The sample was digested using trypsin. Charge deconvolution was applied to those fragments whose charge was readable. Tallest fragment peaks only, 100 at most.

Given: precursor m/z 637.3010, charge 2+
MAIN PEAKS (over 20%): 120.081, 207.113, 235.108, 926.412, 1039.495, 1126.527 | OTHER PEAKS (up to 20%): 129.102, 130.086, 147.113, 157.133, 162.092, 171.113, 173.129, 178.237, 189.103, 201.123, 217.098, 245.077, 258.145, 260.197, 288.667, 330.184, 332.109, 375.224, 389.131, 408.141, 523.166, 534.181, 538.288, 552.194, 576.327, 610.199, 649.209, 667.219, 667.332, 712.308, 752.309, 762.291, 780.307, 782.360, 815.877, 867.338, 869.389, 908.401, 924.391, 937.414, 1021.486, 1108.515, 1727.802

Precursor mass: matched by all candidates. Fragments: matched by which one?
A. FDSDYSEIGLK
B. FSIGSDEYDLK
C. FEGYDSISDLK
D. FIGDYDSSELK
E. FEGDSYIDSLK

(B)
Matched b and y fragment ions: 3 for A, 11 for B, 4 for C, 3 for D and 3 for E.

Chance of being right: 0.99
Identified fragments:
mz,ion
926.412,y8
1039.495,y9
120.081,Imm-F
1126.527,y10
207.113,a2
235.108,b2
869.389,y7
260.197,y2
782.360,y6
173.129,SI-CO internal
538.288,y4
908.401,y8-H2O
667.332,y5
330.184,b3-H2O
375.224,y3
217.098,b2-H2O
1021.486,y9-H2O
147.113,y1
389.131,GSDE internal
201.123,SI internal
129.102,y1-H2O
245.077,DE internal
171.113,IG internal
523.166,DEYD internal
1108.515,y10-H2O
408.141,DEY internal
130.086,y1-NH3
332.109,SDE internal
258.145,SIG internal